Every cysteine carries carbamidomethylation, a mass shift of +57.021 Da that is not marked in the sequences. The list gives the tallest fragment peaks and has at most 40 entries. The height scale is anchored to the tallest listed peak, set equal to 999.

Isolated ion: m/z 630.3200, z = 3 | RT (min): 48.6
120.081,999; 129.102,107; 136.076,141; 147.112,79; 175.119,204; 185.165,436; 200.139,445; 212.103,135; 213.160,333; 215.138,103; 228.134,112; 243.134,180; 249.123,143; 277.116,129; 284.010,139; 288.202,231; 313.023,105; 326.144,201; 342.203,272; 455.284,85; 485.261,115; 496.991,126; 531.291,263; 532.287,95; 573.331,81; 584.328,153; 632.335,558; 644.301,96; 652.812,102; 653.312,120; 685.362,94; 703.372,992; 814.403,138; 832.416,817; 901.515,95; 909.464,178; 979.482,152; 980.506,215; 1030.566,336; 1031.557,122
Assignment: VLELEPNNFEATNELR selected as M+1, probable
Modifications: none; Formula: C82H130N22O29; Calculated mass: 1886.9374 Da; Intensity explained: 77%; Backbone bonds with an ion: 11 of 15; Protein match: RNA polymerase II-associated protein 3 (RPAP3, Q9H6T3); Protein's organism: Homo sapiens; Precursor neutral mass: 1887.938 Da (M+1 peak)
Fragment ions: 120.081 is Imm-F; 703.372 is y6; 832.416 is y7; 632.335 is y5; 185.165 is a2; 213.160 is b2; 342.203 is b3; 531.291 is y4; 288.202 is y2; 175.119 is y1; 326.144 is int PNN; 243.134 is int LE; 909.464 is b8; 584.328 is b5; 979.482 is y8; 249.123 is int FE-CO; 814.403 is y7-H2O; 212.103 is int PN; 277.116 is int FE; 653.312 is y11²⁺+i; 485.261 is int LELE; 215.138 is int LE-CO; 652.812 is y11²⁺; 644.301 is y11-NH3²⁺; 685.362 is y6-H2O; 455.284 is b4

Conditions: The biological source of the sample is Homo sapiens. Enzymatic digestion was performed using trypsin. The data were collected using HCD fragmentation.